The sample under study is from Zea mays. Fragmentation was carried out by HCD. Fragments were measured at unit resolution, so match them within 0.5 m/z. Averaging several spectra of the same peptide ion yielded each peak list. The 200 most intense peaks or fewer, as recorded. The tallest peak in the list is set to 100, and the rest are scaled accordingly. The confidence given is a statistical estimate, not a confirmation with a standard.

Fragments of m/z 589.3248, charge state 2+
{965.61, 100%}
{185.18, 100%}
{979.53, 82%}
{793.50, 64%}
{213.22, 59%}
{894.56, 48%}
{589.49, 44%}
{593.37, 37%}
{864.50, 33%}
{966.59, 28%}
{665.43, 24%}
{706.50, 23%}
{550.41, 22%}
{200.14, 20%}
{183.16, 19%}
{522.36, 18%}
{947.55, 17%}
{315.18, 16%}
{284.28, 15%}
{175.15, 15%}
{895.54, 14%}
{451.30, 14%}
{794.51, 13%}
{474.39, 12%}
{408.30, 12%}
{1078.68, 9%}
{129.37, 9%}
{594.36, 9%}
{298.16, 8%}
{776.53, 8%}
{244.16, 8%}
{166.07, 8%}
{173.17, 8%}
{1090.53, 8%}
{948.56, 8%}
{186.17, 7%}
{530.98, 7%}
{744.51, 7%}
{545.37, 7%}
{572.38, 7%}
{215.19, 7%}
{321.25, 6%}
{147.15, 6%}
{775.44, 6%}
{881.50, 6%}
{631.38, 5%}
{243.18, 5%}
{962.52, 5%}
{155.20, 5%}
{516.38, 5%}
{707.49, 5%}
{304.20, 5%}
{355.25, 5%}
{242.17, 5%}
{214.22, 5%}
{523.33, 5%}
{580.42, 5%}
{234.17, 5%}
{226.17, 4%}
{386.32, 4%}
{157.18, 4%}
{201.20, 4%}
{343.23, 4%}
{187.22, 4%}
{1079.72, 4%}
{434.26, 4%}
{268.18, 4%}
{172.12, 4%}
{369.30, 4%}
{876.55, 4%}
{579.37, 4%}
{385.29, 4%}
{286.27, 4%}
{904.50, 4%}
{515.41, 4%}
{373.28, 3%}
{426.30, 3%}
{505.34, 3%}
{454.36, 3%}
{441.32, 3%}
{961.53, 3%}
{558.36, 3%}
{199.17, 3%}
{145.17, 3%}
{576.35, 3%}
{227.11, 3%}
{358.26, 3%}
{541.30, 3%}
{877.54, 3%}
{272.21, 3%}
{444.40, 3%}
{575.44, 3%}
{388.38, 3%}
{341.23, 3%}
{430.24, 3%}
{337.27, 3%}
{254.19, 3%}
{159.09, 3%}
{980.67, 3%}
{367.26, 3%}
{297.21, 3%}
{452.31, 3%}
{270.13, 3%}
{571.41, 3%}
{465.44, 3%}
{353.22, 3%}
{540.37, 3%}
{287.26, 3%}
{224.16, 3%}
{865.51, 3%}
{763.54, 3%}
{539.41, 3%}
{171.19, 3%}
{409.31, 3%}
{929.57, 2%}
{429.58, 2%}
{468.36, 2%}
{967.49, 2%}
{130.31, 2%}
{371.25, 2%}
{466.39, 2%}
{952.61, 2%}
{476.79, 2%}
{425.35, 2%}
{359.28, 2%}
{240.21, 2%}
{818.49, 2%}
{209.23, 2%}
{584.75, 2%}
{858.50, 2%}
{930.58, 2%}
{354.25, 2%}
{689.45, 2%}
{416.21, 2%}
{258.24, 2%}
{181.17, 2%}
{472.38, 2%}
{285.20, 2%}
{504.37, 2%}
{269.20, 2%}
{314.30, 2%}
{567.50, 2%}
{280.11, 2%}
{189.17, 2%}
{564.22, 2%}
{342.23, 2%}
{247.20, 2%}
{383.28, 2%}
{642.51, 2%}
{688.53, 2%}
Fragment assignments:
  147.15 y1 +K
  234.17 y2 +S
  321.25 y3 +S
  408.30 y4 +S
  522.36 y5 +N
  593.37 y6 +A
  706.50 y7 +L
  793.50 y8 +S
  894.56 y9 +T
  965.61 y10 +A
  1078.68 y11 +L
  213.22 b2 +VL
  284.28 b3 +A
  385.29 b4 +T
  472.38 b5 +S
  304.20 y3-NH3
  504.37 y5-H2O
  505.34 y5-NH3
  576.35 y6-NH3
  689.45 y7-NH3
  775.44 y8-H2O
  876.55 y9-H2O
  947.55 y10-H2O
  474.39 y10-H2O++
  454.36 b5-H2O
  185.18 a2
  444.40 a5
  409.31 y4 iso1
  523.33 y5 iso1
  594.36 y6 iso1
  707.49 y7 iso1
  794.51 y8 iso1
  895.54 y9 iso1
  966.59 y10 iso1
  1079.72 y11 iso1
Best candidate: VLATSLANSSSK
Match probability: 99%
Elemental formula: C49H88N14O19 | Matched intensity: 49% | Order not shown by the fragments: none